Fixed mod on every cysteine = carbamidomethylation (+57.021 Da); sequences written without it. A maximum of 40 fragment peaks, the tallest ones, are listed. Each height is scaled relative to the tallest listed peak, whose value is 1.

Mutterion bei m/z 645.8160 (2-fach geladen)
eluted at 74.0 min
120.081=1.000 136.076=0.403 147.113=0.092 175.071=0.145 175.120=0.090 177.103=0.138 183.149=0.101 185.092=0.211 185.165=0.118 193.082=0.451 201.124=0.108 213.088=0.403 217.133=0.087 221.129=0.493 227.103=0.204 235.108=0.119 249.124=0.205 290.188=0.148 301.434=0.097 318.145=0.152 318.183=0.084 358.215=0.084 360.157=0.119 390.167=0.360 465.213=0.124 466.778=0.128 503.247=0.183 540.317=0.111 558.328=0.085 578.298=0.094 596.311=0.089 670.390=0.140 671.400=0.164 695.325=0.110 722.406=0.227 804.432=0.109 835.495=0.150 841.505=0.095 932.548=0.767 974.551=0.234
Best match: TFSFLPEYLSS
Certainty: 0.75
Lower-ranked matches: other - 0.25
Observed mass: 1289.617 Da
Peak annotations:
- imm F, 120.081
- a2, 221.129
- y2, 193.082
- imm Y, 136.076
- int. PEY, 390.167
- b2, 249.124
- int. LPEY, 503.247
- b3-H2O, 318.145
- y2-H2O, 175.071
- b4-H2O, 465.213
- y6, 695.325
- b5-H2O, 578.298
- b5, 596.311
- int. FLP, 358.215

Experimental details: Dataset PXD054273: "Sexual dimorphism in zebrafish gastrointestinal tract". Sample organism: Danio rerio. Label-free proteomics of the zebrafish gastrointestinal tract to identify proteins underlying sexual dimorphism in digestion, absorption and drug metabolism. Experimental condition: material: gastrointestinal tract. Enzyme used for proteolysis: trypsin. Fragmentation: HCD; instrument: Q Exactive HF.